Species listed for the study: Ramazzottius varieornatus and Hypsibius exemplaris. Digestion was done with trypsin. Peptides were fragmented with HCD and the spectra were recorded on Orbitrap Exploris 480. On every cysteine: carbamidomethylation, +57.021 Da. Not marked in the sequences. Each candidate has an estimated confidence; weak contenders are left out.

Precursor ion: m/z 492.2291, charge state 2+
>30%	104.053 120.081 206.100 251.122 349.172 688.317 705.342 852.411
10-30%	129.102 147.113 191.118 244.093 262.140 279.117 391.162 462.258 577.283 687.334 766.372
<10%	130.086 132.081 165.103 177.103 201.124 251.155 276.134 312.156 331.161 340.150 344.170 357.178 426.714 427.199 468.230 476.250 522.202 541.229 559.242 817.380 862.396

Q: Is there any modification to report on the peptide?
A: Nope.

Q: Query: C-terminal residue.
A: Lysine (K)

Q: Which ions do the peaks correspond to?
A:
  147.113 y1
  262.140 y2
  349.172 y3
  462.258 y4
  577.283 y5
  705.342 y6
  852.411 y7
  426.714 y7^2+
  279.117 b2
  522.202 b4
  129.102 y1-18
  130.086 y1-17
  331.161 y3-18
  687.334 y6-18
  688.317 y6-17
  344.170 y6-18^2+
  251.122 a2
  201.124 int. IS
  244.093 int. QD
  276.134 int. FQ
  357.178 int. QDI
  391.162 int. FQD
  104.053 immonium M
  120.081 immonium F

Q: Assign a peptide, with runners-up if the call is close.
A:
  MFQDISDK | 0.99

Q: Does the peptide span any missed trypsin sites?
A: No missed cleavages.

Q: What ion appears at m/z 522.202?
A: That peak, m/z 522.202, is b4: the first 4 residues (MFQD), charge 1+.

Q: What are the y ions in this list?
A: y1, y2, y3, y4, y5, y6 and y7.

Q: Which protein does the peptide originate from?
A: Metalloendopeptidase (RvY_04440-1, A0A1D1UYF1, Ramazzottius varieornatus), residues 97 to 104.